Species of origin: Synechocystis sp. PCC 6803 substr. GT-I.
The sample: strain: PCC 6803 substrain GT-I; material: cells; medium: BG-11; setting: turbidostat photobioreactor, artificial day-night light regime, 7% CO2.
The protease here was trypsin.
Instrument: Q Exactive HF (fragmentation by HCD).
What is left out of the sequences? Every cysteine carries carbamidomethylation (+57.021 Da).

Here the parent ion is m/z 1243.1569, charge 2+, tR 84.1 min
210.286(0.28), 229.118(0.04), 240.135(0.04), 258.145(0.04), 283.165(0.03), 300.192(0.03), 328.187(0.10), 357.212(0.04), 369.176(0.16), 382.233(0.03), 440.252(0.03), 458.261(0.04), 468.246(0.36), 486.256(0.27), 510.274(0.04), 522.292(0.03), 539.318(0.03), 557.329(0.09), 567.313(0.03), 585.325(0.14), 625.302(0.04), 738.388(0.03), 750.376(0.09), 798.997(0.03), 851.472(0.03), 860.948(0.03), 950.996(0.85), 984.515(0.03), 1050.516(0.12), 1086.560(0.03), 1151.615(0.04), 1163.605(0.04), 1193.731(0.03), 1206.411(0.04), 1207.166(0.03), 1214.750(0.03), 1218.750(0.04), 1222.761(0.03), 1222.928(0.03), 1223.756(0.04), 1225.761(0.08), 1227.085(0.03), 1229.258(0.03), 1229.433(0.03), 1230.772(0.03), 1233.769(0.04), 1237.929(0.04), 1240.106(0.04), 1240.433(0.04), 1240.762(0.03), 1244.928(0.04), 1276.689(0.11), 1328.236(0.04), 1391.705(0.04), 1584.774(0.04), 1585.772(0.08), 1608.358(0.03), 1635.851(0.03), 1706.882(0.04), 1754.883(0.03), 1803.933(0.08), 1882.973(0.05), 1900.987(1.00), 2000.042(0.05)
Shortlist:
  N[Deamidated]LVSAVPPAMLDLLGSGVGFGGDAVK | 0.85
Elemental formula: C111H181N27O35S
Precursor error: +2.3 ppm
Bond coverage: 12 of 25
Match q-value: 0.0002
Protein match: Glutathione S-transferase (gst1, P74665)
Location: 134-159
Precursor neutral mass: 2484.299 Da
Residues whose order the peaks leave open: N1-L2, S4-A5, M10-L11, G15-V18, G19-K26
Assignments:
210.286(0.28) ?, 229.118(0.04) b2+, 240.135(0.04) int. VSA-H2O, 258.145(0.04) int. VSA, 283.165(0.03) ?, 300.192(0.03) a3+, 328.187(0.10) b3+, 357.212(0.04) int. VSAV, 369.176(0.16) ?, 382.233(0.03) ?, 440.252(0.03) ?, 458.261(0.04) a5+, 468.246(0.36) b5-H2O+, 486.256(0.27) b5+, 510.274(0.04) int. PPAML, 522.292(0.03) ?, 539.318(0.03) ?, 557.329(0.09) a6+, 567.313(0.03) b6-H2O+, 585.325(0.14) b6+, 625.302(0.04) int. PPAMLD, 738.388(0.03) ?, 750.376(0.09) y8+, 798.997(0.03) ?, 851.472(0.03) ?, 860.948(0.03) ?, 950.996(0.85) y20++, 984.515(0.03) ?, 1050.516(0.12) y12+, 1086.560(0.03) ?, 1151.615(0.04) ?, 1163.605(0.04) y13+, 1193.731(0.03) ?, 1206.411(0.04) ?, 1207.166(0.03) ?, 1214.750(0.03) ?, 1218.750(0.04) ?, 1222.761(0.03) ?, 1222.928(0.03) ?, 1223.756(0.04) ?, 1225.761(0.08) ?, 1227.085(0.03) ?, 1229.258(0.03) ?, 1229.433(0.03) ?, 1230.772(0.03) ?, 1233.769(0.04) ?, 1237.929(0.04) ?, 1240.106(0.04) ?, 1240.433(0.04) ?, 1240.762(0.03) ?, 1244.928(0.04) ?, 1276.689(0.11) y14+, 1328.236(0.04) ?, 1391.705(0.04) y15+, 1584.774(0.04) ?, 1585.772(0.08) ?, 1608.358(0.03) ?, 1635.851(0.03) y17+, 1706.882(0.04) y18+, 1754.883(0.03) ?, 1803.933(0.08) y19+, 1882.973(0.05) y20-H2O+, 1900.987(1.00) y20+, 2000.042(0.05) y21+